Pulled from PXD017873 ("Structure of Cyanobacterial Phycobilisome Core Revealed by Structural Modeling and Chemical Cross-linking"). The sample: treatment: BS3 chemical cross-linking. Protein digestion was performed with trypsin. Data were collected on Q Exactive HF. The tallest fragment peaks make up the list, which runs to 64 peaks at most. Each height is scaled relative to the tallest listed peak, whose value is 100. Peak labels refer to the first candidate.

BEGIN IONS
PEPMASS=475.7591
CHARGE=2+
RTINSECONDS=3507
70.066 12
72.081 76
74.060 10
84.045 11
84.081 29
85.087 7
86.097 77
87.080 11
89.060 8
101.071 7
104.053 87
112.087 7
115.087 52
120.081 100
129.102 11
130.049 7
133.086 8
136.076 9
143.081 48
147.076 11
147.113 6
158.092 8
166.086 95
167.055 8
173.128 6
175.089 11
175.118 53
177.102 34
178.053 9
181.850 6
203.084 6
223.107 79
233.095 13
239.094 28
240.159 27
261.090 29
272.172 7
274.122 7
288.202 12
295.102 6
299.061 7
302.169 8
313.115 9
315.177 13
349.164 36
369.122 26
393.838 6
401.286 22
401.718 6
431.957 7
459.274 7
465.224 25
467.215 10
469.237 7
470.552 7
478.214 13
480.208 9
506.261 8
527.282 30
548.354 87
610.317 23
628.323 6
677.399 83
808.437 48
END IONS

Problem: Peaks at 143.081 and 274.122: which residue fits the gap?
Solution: The difference is 131.041, which corresponds to methionine (M), residue mass 131.040.

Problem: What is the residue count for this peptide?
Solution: The peptide is 8 residues long.

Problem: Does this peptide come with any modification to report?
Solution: No.

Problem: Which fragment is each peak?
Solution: 84.05 [E-H2O immonium], 86.10 [L/I immonium], 104.05 [M immonium], 112.09 [R-NH3 immonium], 115.09 [a2], 120.08 [F immonium], 143.08 [b2], 158.09 [y1-NH3], 175.09 [AM-CO internal], 175.12 [y1], 203.08 [AM internal], 233.10 [ME-CO internal], 261.09 [ME internal], 274.12 [b3], 288.20 [y2], 401.29 [y3], 548.35 [y4], 677.40 [y5], 808.44 [y6]

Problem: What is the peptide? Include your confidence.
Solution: AAMEFLLR (prob. 99%)